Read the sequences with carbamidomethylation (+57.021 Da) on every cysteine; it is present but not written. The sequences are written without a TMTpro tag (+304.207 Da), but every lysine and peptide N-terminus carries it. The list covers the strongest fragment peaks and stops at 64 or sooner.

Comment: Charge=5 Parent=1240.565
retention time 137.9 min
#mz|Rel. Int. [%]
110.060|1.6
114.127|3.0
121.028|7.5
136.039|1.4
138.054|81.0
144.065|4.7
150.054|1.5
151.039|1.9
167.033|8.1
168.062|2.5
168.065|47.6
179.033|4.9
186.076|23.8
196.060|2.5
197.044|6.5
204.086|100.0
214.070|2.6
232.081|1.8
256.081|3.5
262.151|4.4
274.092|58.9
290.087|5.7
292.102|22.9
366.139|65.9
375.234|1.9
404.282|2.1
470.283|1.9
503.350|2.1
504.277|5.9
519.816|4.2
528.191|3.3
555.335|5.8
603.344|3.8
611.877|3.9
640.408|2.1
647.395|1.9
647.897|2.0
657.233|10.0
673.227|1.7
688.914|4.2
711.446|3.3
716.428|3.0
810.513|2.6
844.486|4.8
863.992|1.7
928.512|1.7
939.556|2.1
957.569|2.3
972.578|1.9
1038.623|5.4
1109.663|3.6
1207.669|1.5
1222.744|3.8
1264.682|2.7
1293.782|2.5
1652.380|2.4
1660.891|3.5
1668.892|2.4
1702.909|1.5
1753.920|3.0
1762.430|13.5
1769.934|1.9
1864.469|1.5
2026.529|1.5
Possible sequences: {"VVHAVEVALATFNAESN[+2876.9950]GSYLQLVEISR isolated at M+1": "90%"}
Elemental formula: C251[13C]7H415N45[15N]2O126
Calculated monoisotopic mass: 6196.7687 Da
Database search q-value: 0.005
Taxon: Bos taurus
Measured neutral mass: 6197.789 Da (M+1 peak)
Order taken from the database: T11-A14, S16-N17, S19-Y20, S27-R28
What each peak is: 138.054 HexNAc fragment | 144.065 HexNAc fragment | 168.065 HexNAc-2H2O | 186.076 HexNAc-H2O | 204.086 HexNAc | 262.151 y2 | 274.092 NeuAc-H2O | 290.087 NeuGc-H2O | 292.102 NeuAc | 366.139 HexHexNAc | 375.234 y3 | 404.282 b1 | 470.283 b6++ | 503.350 b2 | 504.277 y4 | 519.816 b7++ | 528.191 Hex2HexNAc | 555.335 b8++ | 603.344 y5 | 611.877 b9++ | 640.408 b3 | 647.395 b10++ | 647.897 b10++ 13C | 657.233 HexHexNAcNeuAc | 688.914 b11-H2O++ | 711.446 b4 | 716.428 y6 | 810.513 b5 | 844.486 y7 | 863.992 b14++ | 928.512 b15++ | 939.556 b6 | 957.569 y8 | 1038.623 b7 | 1109.663 b8 | 1207.669 y10 | 1222.744 b9 | 1264.682 y11 | 1293.782 b10 | 1660.891 Y0++ | 1762.430 Y1++

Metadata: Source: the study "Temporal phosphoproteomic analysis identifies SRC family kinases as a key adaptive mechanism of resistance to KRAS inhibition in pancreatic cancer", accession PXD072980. Organism: Homo sapiens. The study asks how KRAS-mutant pancreatic cancer cells adapt to (K)RAS inhibitors, using temporal phosphotyrosine profiling after treatment of cell lines and patient-derived models. Treatment time points are multiplexed with TMT, so each run holds several conditions of one model. Recorded for this sample: strain: SW1990; material: pancreatic cancer cells. Digestion was done with trypsin. Note that the data were acquired on Orbitrap Exploris 480 with HCD fragmentation.